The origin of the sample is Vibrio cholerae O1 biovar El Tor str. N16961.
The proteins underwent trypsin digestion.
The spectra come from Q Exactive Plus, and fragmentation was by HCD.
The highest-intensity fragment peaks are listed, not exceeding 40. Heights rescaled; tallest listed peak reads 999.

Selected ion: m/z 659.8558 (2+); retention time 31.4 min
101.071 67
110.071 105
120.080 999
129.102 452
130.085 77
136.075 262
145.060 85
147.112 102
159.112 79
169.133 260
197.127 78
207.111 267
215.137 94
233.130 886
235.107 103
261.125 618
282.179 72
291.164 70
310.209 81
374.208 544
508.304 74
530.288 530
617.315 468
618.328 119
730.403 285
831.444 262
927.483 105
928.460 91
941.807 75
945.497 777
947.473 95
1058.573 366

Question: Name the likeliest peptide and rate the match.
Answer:
#1 M[Oxidation]LLNTLSPAAGSK [0.99]

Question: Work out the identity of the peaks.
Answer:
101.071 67 unassigned
110.071 105 unassigned
120.080 999 unassigned
129.102 452 y1-H2O+
130.085 77 y1-NH3+
136.075 262 unassigned
145.060 85 int. GS
147.112 102 y1+
159.112 79 unassigned
169.133 260 unassigned
197.127 78 b2-CH4SO+
207.111 267 unassigned
215.137 94 int. TL
233.130 886 a2+
235.107 103 unassigned
261.125 618 b2+
282.179 72 unassigned
291.164 70 y3+
310.209 81 b3-CH4SO+
374.208 544 b3+
508.304 74 unassigned
530.288 530 y6+
617.315 468 y7+
618.328 119 unassigned
730.403 285 y8+
831.444 262 y9+
927.483 105 y10-H2O+
928.460 91 y10-NH3+
941.807 75 unassigned
945.497 777 y10+
947.473 95 unassigned
1058.573 366 y11+

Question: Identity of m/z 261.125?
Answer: At m/z 261.125: b2+, corresponding to the first 2 residues (ML), charge 1+.

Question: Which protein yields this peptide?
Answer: Large ribosomal subunit protein uL15 (rplO, Q9KP03), residues 1 to 13.